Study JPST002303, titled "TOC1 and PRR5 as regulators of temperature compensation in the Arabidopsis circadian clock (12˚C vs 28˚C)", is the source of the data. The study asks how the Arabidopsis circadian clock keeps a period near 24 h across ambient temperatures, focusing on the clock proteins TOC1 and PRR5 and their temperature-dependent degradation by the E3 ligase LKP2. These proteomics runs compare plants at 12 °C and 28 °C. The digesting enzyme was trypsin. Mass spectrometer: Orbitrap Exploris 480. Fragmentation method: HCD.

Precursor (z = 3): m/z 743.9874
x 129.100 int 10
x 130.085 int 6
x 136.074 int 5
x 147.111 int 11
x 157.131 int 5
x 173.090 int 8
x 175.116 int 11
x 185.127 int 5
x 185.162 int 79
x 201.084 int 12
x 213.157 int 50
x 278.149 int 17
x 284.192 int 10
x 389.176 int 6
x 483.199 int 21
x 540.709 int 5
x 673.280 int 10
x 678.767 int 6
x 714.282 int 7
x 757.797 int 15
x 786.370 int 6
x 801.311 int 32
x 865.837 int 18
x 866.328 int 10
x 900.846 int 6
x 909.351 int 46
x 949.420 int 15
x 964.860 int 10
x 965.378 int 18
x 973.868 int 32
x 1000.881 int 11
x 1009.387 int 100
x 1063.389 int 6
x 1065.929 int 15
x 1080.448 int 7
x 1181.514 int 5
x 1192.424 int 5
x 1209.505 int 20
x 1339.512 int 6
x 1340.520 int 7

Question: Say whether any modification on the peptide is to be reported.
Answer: Yes, it is modified: carbamidomethylation on C14 and carbamidomethylation on C17.

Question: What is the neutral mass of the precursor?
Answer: Mass (neutral) 2228.940 Da, computed as (m/z − 1.00728) × 3.

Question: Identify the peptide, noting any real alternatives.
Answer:
1) VLAESESSAFEDQC[Carbamidomethyl]GRC[Carbamidomethyl]ER, firm

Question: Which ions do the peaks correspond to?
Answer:
175.116 y1
483.199 y7^2
540.709 y8^2
678.767 y10^2
714.282 y11^2
757.797 y12^2
801.311 y13^2
865.837 y14^2
909.351 y15^2
973.868 y16^2
1009.387 y17^2
1065.929 y18^2
213.157 b2
284.192 b3
1063.389 y8-NH3
1192.424 y9-NH3
964.860 y16-H2O^2
1000.881 y17-NH3^2
185.162 a2
157.131 int. LA-CO
173.090 int. AE-CO
185.127 int. LA
201.084 int. AE

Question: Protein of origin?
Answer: Beta carbonic anhydrase 2, chloroplastic (BCA2, P42737), residues 259 to 277; the same sequence is also encoded elsewhere (other genes: 5).

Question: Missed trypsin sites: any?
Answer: 1 missed: after R16.